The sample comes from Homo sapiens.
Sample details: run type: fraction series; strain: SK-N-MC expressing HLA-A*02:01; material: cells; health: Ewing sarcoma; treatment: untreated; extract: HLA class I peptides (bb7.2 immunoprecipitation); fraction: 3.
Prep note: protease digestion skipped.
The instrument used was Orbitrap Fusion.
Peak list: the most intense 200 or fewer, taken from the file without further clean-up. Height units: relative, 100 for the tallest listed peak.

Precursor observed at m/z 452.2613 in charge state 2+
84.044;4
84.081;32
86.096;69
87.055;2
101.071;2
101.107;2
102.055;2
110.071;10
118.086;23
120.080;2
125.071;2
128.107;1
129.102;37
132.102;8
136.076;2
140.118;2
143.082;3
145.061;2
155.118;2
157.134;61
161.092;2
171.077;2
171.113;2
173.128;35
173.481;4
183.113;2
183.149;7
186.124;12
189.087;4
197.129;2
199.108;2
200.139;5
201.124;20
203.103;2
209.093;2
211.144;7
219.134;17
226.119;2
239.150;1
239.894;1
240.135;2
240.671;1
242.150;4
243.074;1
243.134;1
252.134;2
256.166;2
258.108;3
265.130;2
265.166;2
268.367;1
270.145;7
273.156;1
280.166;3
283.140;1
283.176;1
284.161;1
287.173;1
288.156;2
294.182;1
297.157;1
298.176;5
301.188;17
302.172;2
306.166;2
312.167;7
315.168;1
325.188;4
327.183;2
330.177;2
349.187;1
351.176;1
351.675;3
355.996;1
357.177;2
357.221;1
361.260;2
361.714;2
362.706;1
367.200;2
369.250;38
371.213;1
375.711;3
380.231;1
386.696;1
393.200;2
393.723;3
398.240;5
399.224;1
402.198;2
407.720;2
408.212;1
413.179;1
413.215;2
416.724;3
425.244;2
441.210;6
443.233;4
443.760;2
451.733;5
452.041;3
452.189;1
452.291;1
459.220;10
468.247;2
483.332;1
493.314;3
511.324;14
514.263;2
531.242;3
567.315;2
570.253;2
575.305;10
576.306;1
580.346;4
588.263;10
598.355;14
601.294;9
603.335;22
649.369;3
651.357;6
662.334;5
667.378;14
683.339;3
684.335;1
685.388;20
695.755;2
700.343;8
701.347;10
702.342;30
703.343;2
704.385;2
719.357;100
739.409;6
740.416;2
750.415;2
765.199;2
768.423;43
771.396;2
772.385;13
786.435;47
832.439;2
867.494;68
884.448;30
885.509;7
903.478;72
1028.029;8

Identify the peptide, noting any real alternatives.
KATPLSSTV
Posterior probability: 99%
Next best: n/a

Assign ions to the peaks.
118.086 y1
219.134 y2
306.166 y3
393.200 y4
603.335 y6
704.385 y7
200.139 b2
301.188 b3
398.240 b4
511.324 b5
256.166 b5 2+
598.355 b6
685.388 b7
786.435 b8
393.723 b8 2+
201.124 y2-H2O
288.156 y3-H2O
183.113 b2-NH3
283.176 b3-H2O
284.161 b3-NH3
380.231 b4-H2O
493.314 b5-H2O
580.346 b6-H2O
667.378 b7-H2O
768.423 b8-H2O
101.107 a1
483.332 a5
252.134 ATP-H2O internal
270.145 ATP internal
280.166 PLS-H2O internal
298.176 PLS internal
399.224 TPLS internal
84.081 immonium K-NH3
86.096 immonium L/I
Another precursor seems to contribute: ALGSGKEEL (2+, m/z 452.24): y1 132.102, b3 242.150, y5 575.305, y6 662.334, y7 719.357, b8 772.385, y8 832.439